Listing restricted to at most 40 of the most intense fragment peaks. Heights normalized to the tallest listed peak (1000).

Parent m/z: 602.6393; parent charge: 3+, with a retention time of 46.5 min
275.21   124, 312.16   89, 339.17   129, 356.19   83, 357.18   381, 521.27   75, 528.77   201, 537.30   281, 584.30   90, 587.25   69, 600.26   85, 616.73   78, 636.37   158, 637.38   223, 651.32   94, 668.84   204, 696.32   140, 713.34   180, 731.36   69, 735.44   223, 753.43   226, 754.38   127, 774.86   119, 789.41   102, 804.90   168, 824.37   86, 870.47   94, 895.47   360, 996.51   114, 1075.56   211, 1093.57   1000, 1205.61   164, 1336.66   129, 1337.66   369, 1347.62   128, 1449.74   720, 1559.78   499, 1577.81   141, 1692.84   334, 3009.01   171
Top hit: LDQLNEPTC[+57.0215]VVFDKK (confidence 0.99)
Modified residues: carbamidomethylation on C9
Elemental formula: C79H128N20O26S
Explained intensity: 70%
Cleavages seen: 12 of 14
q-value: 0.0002
Precursor neutral mass: 1804.896 Da
Order not shown by the fragments: F12-D13
Interpreted peaks:
275.21   124 y2+, 312.16   89 n/a, 339.17   129 b3-H2O+, 356.19   83 internal QLN, 357.18   381 b3+, 521.27   75 n/a, 528.77   201 n/a, 537.30   281 y4+, 584.30   90 b5+, 587.25   69 n/a, 600.26   85 n/a, 616.73   78 n/a, 636.37   158 y5+, 637.38   223 n/a, 651.32   94 n/a, 668.84   204 y11++, 696.32   140 b6-NH3+, 713.34   180 b6+, 731.36   69 n/a, 735.44   223 y6+, 753.43   226 n/a, 754.38   127 n/a, 774.86   119 n/a, 789.41   102 y13++, 804.90   168 n/a, 824.37   86 n/a, 870.47   94 n/a, 895.47   360 y7+, 996.51   114 y8+, 1075.56   211 y9-H2O+, 1093.57   1000 y9+, 1205.61   164 y10-NH3+, 1336.66   129 y11+, 1337.66   369 n/a, 1347.62   128 n/a, 1449.74   720 y12+, 1559.78   499 y13-H2O+, 1577.81   141 y13+, 1692.84   334 y14+, 3009.01   171 n/a

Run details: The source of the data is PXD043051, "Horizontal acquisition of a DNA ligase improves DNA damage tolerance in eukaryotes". The sample was obtained from Adineta vaga. The sample: material: whole animal soluble protein extract. The digestion used trypsin. Instrument = timsTOF Pro.